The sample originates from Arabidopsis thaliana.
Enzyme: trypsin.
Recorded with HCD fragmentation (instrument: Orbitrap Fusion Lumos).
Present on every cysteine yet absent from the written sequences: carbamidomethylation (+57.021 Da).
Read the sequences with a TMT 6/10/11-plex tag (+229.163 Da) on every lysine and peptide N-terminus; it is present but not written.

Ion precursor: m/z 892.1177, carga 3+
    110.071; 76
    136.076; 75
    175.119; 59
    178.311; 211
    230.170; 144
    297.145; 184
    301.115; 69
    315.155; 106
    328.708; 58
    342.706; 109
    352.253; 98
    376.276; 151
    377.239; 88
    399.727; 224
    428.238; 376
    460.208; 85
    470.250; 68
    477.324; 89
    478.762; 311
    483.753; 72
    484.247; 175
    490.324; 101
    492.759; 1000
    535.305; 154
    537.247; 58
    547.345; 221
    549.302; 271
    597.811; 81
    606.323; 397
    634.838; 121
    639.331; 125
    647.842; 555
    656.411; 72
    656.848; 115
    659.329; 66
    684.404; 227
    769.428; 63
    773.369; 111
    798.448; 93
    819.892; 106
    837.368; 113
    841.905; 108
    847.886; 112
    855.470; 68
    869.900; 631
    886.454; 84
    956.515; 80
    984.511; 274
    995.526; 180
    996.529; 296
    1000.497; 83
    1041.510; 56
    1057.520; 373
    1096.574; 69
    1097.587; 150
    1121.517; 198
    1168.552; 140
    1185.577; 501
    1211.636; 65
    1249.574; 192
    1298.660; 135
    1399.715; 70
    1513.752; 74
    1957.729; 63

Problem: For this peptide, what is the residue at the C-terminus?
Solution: It is arginine (R).

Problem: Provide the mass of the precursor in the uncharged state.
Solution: Subtract 1.00728 from the m/z and multiply the result by 3: 2673.331 Da.

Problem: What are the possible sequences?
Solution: FLGHNGEINTIQGNLNWM(ox)QSR
Confidence: 99%
Alternative assignments: none in contention

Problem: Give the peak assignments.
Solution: 110.071 [immonium H], 175.119 [y1], 230.170 [intact tag], 301.115 [NGE internal], 342.706 [b4++], 377.239 [b1], 399.727 [b5++], 428.238 [b6++], 483.753 [b7-H2O++], 484.247 [b7-NH3++], 490.324 [b2], 492.759 [b7++], 537.247 [y4], 547.345 [b3], 549.302 [b8++], 597.811 [b9-NH3++], 606.323 [b9++], 647.842 [b10-H2O++], 656.411 [a4], 656.848 [b10++], 659.329 [y5-CH4SO], 684.404 [b4], 773.369 [y6-CH4SO], 798.448 [b5], 837.368 [y6], 855.470 [b6], 886.454 [y7-CH4SO], 956.515 [a7], 984.511 [b7], 1000.497 [y8-CH4SO], 1057.520 [y9-CH4SO], 1097.587 [b8], 1121.517 [y9], 1185.577 [y10-CH4SO], 1211.636 [b9], 1249.574 [y10], 1298.660 [y11-CH4SO], 1399.715 [y12-CH4SO], 1513.752 [y13-CH4SO]

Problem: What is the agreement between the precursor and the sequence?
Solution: By calculation the m/z is 892.1168, which means an error of +1.1 ppm.